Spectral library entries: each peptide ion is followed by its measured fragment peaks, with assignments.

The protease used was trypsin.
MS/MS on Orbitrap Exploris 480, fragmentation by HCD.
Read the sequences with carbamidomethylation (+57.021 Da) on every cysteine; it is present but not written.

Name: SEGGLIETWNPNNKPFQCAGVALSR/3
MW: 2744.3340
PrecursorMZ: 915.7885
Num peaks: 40
120.081 218 imm(F)
129.102 337
136.076 114
159.092 332 imm(W)
175.119 123 y1
189.087 177 a2
217.082 190 b2
228.134 181 GGL internal
247.144 118
299.172 167 AGVA internal
331.125 194 b4
416.215 294 a5
426.199 237 b5-H2O
444.209 317 b5
446.275 115 y4
454.242 197 PNNK internal
503.295 212
529.298 135 a6
539.282 126 b6-H2O
557.297 134 b6
602.365 135 y6
821.414 162 y15-NH3(2+)
829.926 999 y15(2+)
833.428 165 y8
859.919 118
878.441 162 y16-NH3(2+)
886.948 448 y16(2+)
979.989 339 y17(2+)
1030.515 515 y18(2+)
1076.507 118
1077.524 121
1086.038 166 y19-H2O(2+)
1086.532 249 y19-NH3(2+)
1087.515 139 b10
1095.043 944 y19(2+)
1096.508 142
1151.580 617 y20(2+)
1205.614 740 y11
1265.146 152 y23(2+)
1265.640 261 y23(2+) isotope
Estimated probability: 99%

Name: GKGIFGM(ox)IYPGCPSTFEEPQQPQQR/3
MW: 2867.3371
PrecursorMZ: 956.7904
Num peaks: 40
120.081 83 imm(F)
129.102 136
136.076 72 imm(Y)
175.119 125 y1
200.140 71
226.119 86 b3-NH3
228.134 91
243.135 75
315.112 114 PGC internal
354.178 117 b7(2+)
441.234 390 y7(2+)
528.290 651 y4
656.348 123 y5
691.292 80 PSTFEE internal
695.346 69
784.406 68 y6
786.377 186 y13(2+)
820.442 141 b8
843.906 68
856.401 106 b16-H2O(2+)
881.459 999 y7
919.503 112 b9-CH4SO
939.447 78
943.431 251 y16(2+)
947.474 90
947.972 131
948.948 67
983.502 371 b9
1005.402 101
1010.499 287 y8
1139.548 263 y9
1199.640 338
1233.593 73
1286.613 174 y10
1297.613 272 b12
1299.596 155
1387.673 75 y11
1444.727 103
1445.750 91
1571.749 128 y13
Estimated probability: 99%

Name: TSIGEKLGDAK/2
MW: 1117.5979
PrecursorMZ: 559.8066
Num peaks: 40
101.071 329
102.055 392 imm(E)
110.071 435
120.081 292
129.066 167
129.103 999 y1-H2O
130.087 157 y1-NH3
136.076 167
147.113 285 y1
161.092 224 a2
189.087 325 b2
218.150 822 y2
284.161 161 b3-H2O
465.767 391 y9(2+)
509.284 322 y10(2+)
527.620 166
527.955 274
528.289 205
550.807 143 prec-H2O(2+)
552.467 156
555.673 334
555.871 355
556.069 249
570.968 299
571.303 313
600.299 156
609.311 326
609.646 276
609.979 155
634.807 228
635.063 216
646.329 165
652.325 228
652.660 257
689.336 138
695.345 228
695.676 145
817.444 871 y8
901.465 498 b9
930.528 301 y9
Estimated probability: 99%